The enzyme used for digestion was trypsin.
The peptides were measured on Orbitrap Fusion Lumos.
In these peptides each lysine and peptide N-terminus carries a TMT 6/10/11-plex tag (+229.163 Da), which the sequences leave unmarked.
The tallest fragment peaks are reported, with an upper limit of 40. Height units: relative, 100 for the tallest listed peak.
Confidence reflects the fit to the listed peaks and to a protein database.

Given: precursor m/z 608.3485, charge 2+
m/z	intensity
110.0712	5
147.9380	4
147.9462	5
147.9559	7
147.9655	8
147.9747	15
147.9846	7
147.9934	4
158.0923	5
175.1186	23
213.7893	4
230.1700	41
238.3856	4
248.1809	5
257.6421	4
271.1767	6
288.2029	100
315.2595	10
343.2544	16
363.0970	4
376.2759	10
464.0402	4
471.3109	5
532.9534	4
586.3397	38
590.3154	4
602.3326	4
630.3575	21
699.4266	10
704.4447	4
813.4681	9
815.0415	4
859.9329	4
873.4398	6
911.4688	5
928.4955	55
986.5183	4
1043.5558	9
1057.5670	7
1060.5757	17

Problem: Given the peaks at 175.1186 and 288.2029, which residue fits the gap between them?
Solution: A residue mass of 113.0841, that of leucine or isoleucine (L/I), matches the observed gap of 113.0843.

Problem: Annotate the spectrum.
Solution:
mz,ion
175.1186,y1 +R
288.2029,y2 +L
630.3575,y5 +LND
873.4398,y7 +QD
343.2544,b1 +L
471.3109,b2 +Q
586.3397,b3 +D
699.4266,b4 +L
813.4681,b5 +N
928.4955,b6 +D
158.0923,y1-NH3
271.1767,y2-NH3
911.4688,b6-NH3
315.2595,a1
230.1700,cleaved tag

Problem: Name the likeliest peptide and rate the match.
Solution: LQDLNDLR (99%)

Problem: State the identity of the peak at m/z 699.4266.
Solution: m/z 699.4266 corresponds to b4, i.e. the first 4 residues (LQDL), charge 1+.